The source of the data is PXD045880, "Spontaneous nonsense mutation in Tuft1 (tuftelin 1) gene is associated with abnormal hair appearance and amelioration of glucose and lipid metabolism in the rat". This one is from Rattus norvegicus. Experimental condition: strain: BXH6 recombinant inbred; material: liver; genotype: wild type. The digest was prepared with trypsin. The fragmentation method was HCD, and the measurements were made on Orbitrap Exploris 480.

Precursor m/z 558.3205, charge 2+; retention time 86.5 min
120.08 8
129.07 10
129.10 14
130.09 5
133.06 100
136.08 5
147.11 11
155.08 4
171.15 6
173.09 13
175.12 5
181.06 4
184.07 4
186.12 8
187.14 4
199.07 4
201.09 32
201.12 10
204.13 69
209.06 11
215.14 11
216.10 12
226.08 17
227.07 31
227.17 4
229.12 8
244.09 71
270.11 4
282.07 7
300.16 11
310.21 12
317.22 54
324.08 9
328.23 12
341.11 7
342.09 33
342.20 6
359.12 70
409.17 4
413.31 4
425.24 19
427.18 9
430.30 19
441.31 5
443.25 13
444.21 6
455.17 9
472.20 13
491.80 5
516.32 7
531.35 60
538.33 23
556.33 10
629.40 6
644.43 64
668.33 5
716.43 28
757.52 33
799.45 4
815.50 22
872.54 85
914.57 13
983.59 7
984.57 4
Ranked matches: {"DQDLITIIGK": "99%"}
Mods: none
Chemical formula: C49H86N12O17
Intensity explained: 66%
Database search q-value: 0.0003
From protein: Vigilin (Hdlbp, Q9Z1A6)
Taxon: Rattus norvegicus
Neutral mass: 1114.626 Da
Annotated peaks: 147.11: y1, 204.13: y2, 317.22: y3, 430.30: y4, 531.35: y5, 644.43: y6, 757.52: y7, 872.54: y8, 244.09: b2, 359.12: b3, 472.20: b4, 129.10: y1-18, 130.09: y1-17, 186.12: y2-18, 491.80: y9-18^2, 226.08: b2-18, 227.07: b2-17, 341.11: b3-18, 342.09: b3-17, 455.17: b4-17, 216.10: a2, 444.21: a4, 187.14: int IT-28, 201.12: int DL-28, 215.14: int IT, 227.17: int LI, 229.12: int DL, 310.21: int LIT-18, 328.23: int LIT, 342.20: int DLI, 441.31: int LITI, 443.25: int DLIT